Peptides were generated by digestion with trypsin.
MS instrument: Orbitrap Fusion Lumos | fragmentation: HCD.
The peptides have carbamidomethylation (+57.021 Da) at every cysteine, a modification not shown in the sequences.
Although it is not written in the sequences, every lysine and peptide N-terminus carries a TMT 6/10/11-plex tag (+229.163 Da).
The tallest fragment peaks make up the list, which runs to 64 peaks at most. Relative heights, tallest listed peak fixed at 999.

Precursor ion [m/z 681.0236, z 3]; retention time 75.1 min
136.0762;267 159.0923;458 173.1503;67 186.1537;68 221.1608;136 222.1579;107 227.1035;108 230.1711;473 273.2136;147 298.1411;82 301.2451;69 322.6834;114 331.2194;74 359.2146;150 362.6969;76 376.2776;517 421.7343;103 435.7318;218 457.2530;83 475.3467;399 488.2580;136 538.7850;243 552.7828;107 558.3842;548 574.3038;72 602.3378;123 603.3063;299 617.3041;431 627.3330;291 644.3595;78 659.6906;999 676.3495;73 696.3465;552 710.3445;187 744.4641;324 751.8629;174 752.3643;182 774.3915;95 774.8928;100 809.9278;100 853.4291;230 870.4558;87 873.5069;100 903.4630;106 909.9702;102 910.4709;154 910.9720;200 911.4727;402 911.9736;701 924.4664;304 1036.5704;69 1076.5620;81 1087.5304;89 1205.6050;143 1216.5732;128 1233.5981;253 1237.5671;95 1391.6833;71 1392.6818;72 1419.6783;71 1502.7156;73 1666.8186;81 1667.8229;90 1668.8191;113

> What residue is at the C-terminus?
It is lysine (K).

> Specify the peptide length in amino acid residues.
It has 12 residues.

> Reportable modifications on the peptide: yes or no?
Yes, record oxidation on M10.

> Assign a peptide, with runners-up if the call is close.
EERPEAYEWM(+15.99)VK (prob. 99%)

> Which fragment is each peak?
136.0762	Y immonium
159.0923	W immonium
230.1711	intact tag
298.1411	int. PEA
322.6834	b3++
331.2194	a1
359.2146	b1
362.6969	b4-NH3++
376.2776	y1
435.7318	b5++
475.3467	y2
488.2580	b2
552.7828	b7++
558.3842	y3-CH4SO
617.3041	b8++
627.3330	b3-NH3
644.3595	b3
659.6906	precursor-CH4SO+++
710.3445	b9++
744.4641	y4-CH4SO
853.4291	b5-NH3
870.4558	b5
873.5069	y5-CH4SO
924.4664	b6-NH3
1036.5704	y6-CH4SO
1087.5304	b7-NH3
1205.6050	a8
1216.5732	b8-NH3
1233.5981	b8
1391.6833	a9
1392.6818	a9 iso1
1419.6783	b9
1502.7156	b10-CH4SO

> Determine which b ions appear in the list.
b1, b2, b3, b5, b7, b8 and b9.

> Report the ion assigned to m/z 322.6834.
The m/z 322.6834 peak is b3++, meaning the first 3 residues (EER), charge 2+.

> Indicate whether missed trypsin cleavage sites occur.
None present.